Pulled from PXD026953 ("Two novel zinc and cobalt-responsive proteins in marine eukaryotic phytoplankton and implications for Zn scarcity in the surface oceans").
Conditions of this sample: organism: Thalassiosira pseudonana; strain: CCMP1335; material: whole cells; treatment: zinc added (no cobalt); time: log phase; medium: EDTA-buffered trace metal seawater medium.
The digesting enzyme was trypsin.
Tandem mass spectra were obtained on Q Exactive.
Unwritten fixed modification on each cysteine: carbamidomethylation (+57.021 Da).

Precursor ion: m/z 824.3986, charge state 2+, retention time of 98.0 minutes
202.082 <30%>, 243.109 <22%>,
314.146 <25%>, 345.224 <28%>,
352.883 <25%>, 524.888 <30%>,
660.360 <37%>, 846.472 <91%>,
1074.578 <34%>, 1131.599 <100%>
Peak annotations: 202.082 is b2; 345.224 is y3; 660.360 is y6; 846.472 is y8; 1074.578 is y10; 1131.599 is y11
Interpretation: SNGEEGDLSVESVAVR (prob. 0.90)
Mods: none
Theoretical neutral mass: 1646.7748 Da
Precursor mass error: +4.8 ppm
Explained intensity: 76%
Backbone bonds with an ion: 6 of 15
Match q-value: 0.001
Protein match: Mitochondrial glyco protein (THAPSDRAFT_23655, B8C6B4)
Position in protein: 212-227
Measured neutral mass: 1646.783 Da
Order not fixed by the main ion series: S1-N2, G3-E5, D7-L8, S9-V10, E11-V13, A14-R16